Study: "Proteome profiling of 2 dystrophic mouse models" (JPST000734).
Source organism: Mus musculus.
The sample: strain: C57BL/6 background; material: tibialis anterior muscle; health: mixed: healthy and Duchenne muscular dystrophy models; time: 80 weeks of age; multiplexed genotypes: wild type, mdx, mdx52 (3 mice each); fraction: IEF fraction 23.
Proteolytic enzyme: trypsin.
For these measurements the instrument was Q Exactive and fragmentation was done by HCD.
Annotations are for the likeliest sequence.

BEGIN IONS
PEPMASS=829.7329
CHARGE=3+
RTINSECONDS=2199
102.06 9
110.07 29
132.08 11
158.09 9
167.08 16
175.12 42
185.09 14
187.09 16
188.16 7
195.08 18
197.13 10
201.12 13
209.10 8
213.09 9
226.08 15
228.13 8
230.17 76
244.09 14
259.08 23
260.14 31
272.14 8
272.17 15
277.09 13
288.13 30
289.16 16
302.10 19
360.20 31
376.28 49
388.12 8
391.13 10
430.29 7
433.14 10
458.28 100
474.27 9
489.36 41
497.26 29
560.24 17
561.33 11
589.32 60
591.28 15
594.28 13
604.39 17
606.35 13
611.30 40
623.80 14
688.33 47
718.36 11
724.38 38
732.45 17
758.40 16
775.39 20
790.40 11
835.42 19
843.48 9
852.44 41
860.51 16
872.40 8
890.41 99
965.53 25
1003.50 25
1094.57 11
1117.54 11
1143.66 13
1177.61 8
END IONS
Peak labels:
- 458.28: b1
- 890.41: b5
- 230.17: cleaved tag
- 589.32: b2
- 175.12: y1
- 852.44: y7
- 611.30: y5
- 724.38: y6
- 360.20: y3
- 110.07: Imm-H
- 497.26: y4
- 965.53: y8
- 1003.50: b6
- 259.08: int EM(+15.99)-H2O
- 775.39: b4
- 835.42: y7-NH3
- 302.10: int EGD
- 289.16: y2
- 226.08: int NE-H2O
- 244.09: int NE
- 623.80: b8++
- 277.09: int EM(+15.99)
- 594.28: y5-NH3
- 1094.57: y9
- 1117.54: b7
- 718.36: b3
- 561.33: a2
- 391.13: int NEM(+15.99)
- 433.14: int MEGD
- 102.06: Imm-E
- 158.09: y1-NH3
- 272.14: y2-NH3
- 228.13: int LN
- 1177.61: y10-CH4SO
- 872.40: b5-H2O
- 209.10: int HA
- 430.29: a1
Top hit: (+229.16)-K(+100.02)MEGDLNEM(+15.99)EIQLNHANR, good, 90%
Formula: C99[13C]4H168N29[15N]O37S2; Theoretical neutral mass: 2486.1733 Da; Precursor error: +1.4 ppm; Bonds covered: 17 of 17